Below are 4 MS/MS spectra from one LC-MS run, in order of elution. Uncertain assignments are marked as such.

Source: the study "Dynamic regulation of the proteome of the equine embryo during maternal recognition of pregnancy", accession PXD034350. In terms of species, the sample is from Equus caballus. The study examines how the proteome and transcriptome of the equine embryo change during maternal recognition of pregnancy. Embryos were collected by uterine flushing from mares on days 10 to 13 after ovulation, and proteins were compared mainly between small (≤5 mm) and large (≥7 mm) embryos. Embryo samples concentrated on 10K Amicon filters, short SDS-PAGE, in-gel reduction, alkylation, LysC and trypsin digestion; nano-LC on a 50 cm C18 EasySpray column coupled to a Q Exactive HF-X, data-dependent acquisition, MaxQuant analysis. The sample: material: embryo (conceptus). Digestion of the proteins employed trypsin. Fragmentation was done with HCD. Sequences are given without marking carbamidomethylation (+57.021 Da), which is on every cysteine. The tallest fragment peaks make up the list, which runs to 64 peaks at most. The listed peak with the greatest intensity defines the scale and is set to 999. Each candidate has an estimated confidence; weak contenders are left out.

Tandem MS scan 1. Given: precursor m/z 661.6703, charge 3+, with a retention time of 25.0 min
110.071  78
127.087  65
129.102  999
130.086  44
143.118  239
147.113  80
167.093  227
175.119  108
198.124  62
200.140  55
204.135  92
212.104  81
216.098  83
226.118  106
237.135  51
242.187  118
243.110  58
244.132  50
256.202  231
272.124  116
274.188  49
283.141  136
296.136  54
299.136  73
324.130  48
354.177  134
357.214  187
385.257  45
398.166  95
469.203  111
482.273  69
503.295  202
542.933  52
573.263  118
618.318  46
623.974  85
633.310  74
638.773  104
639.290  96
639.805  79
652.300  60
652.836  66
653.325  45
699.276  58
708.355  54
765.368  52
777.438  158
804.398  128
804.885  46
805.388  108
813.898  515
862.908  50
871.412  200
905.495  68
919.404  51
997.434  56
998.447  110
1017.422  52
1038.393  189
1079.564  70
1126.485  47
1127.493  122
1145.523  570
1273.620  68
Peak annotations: {"y1": 147.11, "y4": 503.30, "y5": 618.32, "y6": 804.40, "y9": 1145.52, "y9^2+": 573.26, "y10": 1273.62, "y12^2+": 708.36, "y13^2+": 765.37, "y14^2+": 813.90, "y14^3+": 542.93, "y15^2+": 871.41, "y16^3+": 623.97, "b2": 242.19, "b3": 357.21, "y1-18": 129.10, "y1-17": 130.09, "y2-18": 200.14, "y14-18^2+": 804.89, "PNA internal": 283.14, "PNAA internal": 354.18, "DPNA internal": 398.17, "PNAAK internal": 482.27}
Plausible peptides:
- IKDPNAAKPEDWDERAK (almost certain, 99%)

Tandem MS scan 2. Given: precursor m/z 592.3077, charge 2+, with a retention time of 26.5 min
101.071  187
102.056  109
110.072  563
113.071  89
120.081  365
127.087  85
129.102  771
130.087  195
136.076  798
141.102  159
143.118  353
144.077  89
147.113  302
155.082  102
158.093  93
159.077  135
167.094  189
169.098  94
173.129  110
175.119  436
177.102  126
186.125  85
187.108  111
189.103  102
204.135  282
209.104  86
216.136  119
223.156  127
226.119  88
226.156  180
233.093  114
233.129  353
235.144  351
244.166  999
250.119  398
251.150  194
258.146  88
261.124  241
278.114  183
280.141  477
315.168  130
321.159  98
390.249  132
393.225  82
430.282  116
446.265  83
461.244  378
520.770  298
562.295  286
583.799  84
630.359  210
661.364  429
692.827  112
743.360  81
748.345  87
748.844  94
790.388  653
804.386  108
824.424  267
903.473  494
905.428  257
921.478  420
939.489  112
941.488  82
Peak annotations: {"y1": 175.12, "y3": 390.25, "y5": 562.30, "y6": 661.36, "y7": 824.42, "y8": 921.48, "y8^2+": 461.24, "y1-17": 158.09, "y8-18": 903.47, "a2": 235.14, "p-17^2+": 583.80, "imm. Y": 136.08}
Plausible peptides:
- YVPYVGDSKR (highly likely, 95%)

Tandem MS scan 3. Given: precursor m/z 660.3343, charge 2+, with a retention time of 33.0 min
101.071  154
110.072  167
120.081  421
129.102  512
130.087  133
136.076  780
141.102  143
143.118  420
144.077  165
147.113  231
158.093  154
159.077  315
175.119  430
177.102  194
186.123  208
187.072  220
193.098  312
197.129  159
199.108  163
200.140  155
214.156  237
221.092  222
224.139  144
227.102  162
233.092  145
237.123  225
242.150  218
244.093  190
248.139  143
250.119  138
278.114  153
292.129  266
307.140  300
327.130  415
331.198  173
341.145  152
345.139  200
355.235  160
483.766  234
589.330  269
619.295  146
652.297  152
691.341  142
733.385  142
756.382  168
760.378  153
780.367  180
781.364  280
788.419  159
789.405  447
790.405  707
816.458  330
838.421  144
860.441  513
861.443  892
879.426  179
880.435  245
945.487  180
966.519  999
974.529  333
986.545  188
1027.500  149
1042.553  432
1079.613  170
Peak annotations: {"y1": 175.12, "y5": 589.33, "y7": 816.46, "y9": 1042.55, "b2": 278.11, "y1-17": 158.09, "a2": 250.12, "imm. Y": 136.08}
Plausible peptides:
- YNPENLATLER (more likely than not, 75%)

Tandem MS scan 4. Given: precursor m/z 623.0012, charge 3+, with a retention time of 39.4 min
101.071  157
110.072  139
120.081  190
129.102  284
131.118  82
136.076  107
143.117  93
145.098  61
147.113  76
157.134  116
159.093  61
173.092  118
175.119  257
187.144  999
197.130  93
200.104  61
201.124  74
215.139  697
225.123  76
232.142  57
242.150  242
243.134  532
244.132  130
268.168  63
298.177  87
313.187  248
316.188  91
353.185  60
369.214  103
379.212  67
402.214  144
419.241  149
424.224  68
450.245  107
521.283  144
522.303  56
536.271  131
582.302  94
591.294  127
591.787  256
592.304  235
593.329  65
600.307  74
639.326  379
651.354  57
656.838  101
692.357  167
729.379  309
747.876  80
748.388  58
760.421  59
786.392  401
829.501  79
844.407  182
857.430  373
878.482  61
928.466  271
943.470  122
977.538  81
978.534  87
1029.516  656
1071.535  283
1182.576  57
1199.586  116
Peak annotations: {"y1": 175.12, "y2": 232.14, "y3": 379.21, "y4": 450.25, "y5": 521.28, "y7": 729.38, "y8": 844.41, "y9": 943.47, "y11": 1071.54, "y11^2+": 536.27, "y12": 1199.59, "y12^2+": 600.31, "y13^2+": 656.84, "y14^2+": 692.36, "b2": 243.13, "y12-17": 1182.58, "y12-18^2+": 591.29, "y12-17^2+": 591.79, "y15-17^2+": 747.88, "b2-18": 225.12, "a2": 215.14, "LQA internal": 313.19, "imm. Q": 101.07, "imm. H": 110.07, "imm. F": 120.08}
Plausible peptides:
- LELQAIQGAVDHAAAFGR (almost certain, 99%)